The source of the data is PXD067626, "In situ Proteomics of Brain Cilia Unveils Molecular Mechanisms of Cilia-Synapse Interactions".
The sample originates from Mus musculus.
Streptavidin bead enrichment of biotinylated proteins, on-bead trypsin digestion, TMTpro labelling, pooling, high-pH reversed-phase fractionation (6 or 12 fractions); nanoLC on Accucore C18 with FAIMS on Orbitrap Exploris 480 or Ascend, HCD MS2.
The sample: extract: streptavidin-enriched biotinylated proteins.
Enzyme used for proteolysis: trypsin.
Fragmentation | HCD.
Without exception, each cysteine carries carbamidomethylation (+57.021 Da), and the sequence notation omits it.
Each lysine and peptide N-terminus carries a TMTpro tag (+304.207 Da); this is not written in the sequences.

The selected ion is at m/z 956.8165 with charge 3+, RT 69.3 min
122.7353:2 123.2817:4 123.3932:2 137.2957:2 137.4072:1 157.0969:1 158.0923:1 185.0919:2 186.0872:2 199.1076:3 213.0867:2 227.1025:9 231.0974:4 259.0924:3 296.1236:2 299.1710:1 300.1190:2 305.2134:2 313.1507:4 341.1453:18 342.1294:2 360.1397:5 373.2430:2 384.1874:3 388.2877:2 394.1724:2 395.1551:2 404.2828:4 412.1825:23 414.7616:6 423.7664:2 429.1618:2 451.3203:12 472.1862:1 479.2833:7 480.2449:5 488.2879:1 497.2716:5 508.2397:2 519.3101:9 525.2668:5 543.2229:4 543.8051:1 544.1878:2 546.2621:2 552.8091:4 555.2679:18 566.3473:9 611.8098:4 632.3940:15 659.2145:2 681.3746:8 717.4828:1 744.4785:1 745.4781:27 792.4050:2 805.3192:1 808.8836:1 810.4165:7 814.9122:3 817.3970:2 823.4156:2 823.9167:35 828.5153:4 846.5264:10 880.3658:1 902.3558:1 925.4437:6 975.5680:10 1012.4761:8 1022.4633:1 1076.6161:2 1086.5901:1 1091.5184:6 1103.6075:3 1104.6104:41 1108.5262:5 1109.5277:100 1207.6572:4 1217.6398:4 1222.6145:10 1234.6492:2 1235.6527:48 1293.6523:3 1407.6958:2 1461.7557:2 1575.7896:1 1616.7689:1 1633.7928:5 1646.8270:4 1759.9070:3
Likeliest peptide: VDIITEEMPENALPSDEDDK 99%
Modified residues: only the fixed ones; Formula: C110[13C]14H200N24[15N]4O46S; Monoisotopic mass: 2867.4243 Da; Explained intensity: 80%; Bond coverage: 18 of 19; Taxon: Mus musculus; Observed mass: 2867.428 Da
Fragment annotation: 157.0969 is internal PS-CO; 158.0923 is internal NA-CO; 185.0919 is internal PS; 186.0872 is internal NA; 199.1076 is internal PE-CO; 213.0867 is internal TE-H2O; 227.1025 is internal PE; 231.0974 is internal TE; 259.0924 is internal EE; 299.1710 is internal NAL; 300.1190 is internal PSD; 305.2134 is cleaved tag; 341.1453 is internal PEN; 342.1294 is internal TEE-H2O; 360.1397 is internal TEE; 404.2828 is b1; 412.1825 is internal PENA; 429.1618 is internal PSDE; 451.3203 is y1; 472.1862 is internal MPEN; 519.3101 is b2; 525.2668 is internal PENAL; 544.1878 is internal PSDED; 546.2621 is y7-H2O++; 555.2679 is y7++; 566.3473 is y2; 611.8098 is y8++; 632.3940 is b3; 659.2145 is internal PSDEDD; 681.3746 is y3; 717.4828 is a4; 745.4781 is b4; 792.4050 is y4-H2O; 808.8836 is y12-NH3++; 810.4165 is y4; 817.3970 is y12++; 828.5153 is b5-H2O; 846.5264 is b5; 925.4437 is y5; 975.5680 is b6; 1012.4761 is y6; 1076.6161 is a7; 1091.5184 is y7-H2O; 1104.6104 is b7; 1109.5277 is y7; 1207.6572 is a8; 1217.6398 is b8-H2O; 1222.6145 is y8; 1235.6527 is b8; 1293.6523 is y9; 1407.6958 is y10; 1461.7557 is b10; 1575.7896 is b11; 1616.7689 is y12-NH3; 1633.7928 is y12; 1646.8270 is b12; 1759.9070 is b13